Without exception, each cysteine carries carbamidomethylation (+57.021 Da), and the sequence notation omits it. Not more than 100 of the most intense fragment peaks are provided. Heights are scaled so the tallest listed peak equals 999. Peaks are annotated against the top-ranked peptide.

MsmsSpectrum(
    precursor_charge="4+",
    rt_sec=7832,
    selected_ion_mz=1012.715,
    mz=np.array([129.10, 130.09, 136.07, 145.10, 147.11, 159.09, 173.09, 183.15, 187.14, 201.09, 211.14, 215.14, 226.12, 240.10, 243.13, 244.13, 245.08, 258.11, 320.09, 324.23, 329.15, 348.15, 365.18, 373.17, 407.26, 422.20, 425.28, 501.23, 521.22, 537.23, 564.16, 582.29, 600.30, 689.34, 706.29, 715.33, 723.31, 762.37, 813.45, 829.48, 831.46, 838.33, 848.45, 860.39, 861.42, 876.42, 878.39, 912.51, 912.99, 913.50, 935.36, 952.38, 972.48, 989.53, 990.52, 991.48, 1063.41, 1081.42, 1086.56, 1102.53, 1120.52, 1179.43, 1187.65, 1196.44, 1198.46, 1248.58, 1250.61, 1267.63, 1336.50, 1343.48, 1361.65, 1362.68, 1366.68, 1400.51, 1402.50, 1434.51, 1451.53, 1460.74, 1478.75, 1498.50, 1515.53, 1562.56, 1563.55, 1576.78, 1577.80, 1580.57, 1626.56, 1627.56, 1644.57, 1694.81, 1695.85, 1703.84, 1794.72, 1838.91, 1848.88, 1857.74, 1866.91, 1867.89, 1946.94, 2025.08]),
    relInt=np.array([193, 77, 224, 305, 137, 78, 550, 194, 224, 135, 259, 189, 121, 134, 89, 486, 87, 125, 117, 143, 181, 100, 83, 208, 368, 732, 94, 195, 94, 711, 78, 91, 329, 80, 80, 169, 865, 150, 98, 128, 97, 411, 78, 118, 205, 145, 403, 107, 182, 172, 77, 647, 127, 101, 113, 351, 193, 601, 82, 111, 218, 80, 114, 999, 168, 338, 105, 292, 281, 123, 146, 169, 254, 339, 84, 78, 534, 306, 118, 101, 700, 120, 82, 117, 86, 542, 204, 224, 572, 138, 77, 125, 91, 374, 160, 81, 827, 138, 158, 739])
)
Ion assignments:
mz,ion
129.10,y1-18
130.09,y1-17
136.07,imm(Y)
145.10,a2
147.11,y1
159.09,imm(W)
173.09,b2
183.15,int PI-28
187.14,int IT-28
201.09,int AE
211.14,int PI
215.14,int IT
226.12,b3-18
240.10,int EQ-18
243.13,int LE
244.13,b3
245.08,int ED
258.11,int EQ
320.09,int DGM(+15.99)
324.23,int PII
329.15,int AEQ
348.15,y2-17
365.18,y2
373.17,b4
422.20,y3
425.28,int PIIT
501.23,b5
521.22,int DYLE
537.23,y4
582.29,b6-18
600.30,b6
706.29,y5-17
715.33,b7
723.31,y5
838.33,y6
860.39,b8-18
878.39,b8
935.36,y7-17
952.38,y7
991.48,b9
1063.41,y8-18
1081.42,y8
1086.56,b19-18^2
1120.52,b10
1179.43,y9-17
1196.44,y9
1248.58,b11
1336.50,y11-64
1343.48,y10
1361.65,b12
1400.51,y11
1451.53,y12-64
1460.74,b13
1498.50,y12-17
1515.53,y12
1580.57,y13-64
1626.56,y13-18
1627.56,y13-17
1644.57,y13
1703.84,b15
1794.72,y15-64
1838.91,a16
1848.88,b16-18
1866.91,b16
1946.94,b17-17
Top hit: TAAEQVDYLEQLVDKYPIITIEDGM(+15.99)DENDWDGW(+31.99)K (90%)
Mods: oxidation on M25 and dioxidation on W33
Formula: C178H263N41O65S
Calculated mass: 4046.8255 Da
Share of listed intensity explained: 77%
Bond coverage: 27 of 33
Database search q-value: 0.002
Order taken from the database: T1-A2, D14-K15, P17-I21

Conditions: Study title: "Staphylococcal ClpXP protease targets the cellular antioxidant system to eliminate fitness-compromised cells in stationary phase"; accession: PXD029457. The analysed material came from Staphylococcus aureus. The digest was prepared with trypsin. The data come from Orbitrap Fusion Lumos.